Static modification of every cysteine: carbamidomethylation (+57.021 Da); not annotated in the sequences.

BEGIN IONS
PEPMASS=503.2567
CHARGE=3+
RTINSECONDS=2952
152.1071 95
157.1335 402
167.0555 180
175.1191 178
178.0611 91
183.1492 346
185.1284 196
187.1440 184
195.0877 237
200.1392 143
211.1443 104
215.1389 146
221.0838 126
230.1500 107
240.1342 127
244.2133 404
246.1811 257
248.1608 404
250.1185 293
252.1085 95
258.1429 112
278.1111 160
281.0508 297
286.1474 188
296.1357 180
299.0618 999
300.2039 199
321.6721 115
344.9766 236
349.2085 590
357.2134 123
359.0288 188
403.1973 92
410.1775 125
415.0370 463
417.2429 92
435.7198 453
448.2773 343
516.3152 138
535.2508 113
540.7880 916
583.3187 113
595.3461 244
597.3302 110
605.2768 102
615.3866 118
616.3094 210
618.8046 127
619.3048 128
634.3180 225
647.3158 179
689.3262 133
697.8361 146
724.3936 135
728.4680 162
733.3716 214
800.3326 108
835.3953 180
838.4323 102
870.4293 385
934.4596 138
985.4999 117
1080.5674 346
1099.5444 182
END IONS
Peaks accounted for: 187.1440 a2, 215.1389 b2, 230.1500 y2-H2O, 248.1608 y2, 296.1357 int TGH, 349.2085 y3, 410.1775 int TGHN, 448.2773 y4, 595.3461 y5, 618.8046 y10++, 619.3048 y10++ isotope, 647.3158 y11++, 689.3262 y12-NH3++, 697.8361 y12++, 724.3936 y6, 838.4323 y7, 985.4999 y8, 1099.5444 y9
Possible identities:
- LTGHNFNEFVTTK (99%)
PTMs: none | Elemental formula: C68H102N18O21 | Theoretical neutral mass: 1506.7467 Da | Mass error: +1.0 ppm | Share of listed intensity explained: 25% | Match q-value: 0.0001 | Species: Entamoeba histolytica
Likely interfering peptide: NYLVVGVNK/2 at m/z 503.29, with 417.2429 y4, 516.3152 y5, 615.3866 y6, 728.4680 y7

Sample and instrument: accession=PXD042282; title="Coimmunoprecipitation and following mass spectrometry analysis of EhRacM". Derived from Entamoeba histolytica HM-1:IMSS. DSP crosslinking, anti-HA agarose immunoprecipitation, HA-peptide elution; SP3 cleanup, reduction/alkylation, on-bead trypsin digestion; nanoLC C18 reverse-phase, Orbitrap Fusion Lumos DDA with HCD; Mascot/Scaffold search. The sample: strain: HM-1:IMSS; material: trophozoites; genotype: empty vector (pEhEx-HA mock); treatment: DSP crosslinking; medium: BIS medium; extract: anti-HA co-immunoprecipitation eluate. Proteolysis was carried out with trypsin. The instrument was Orbitrap Fusion Lumos.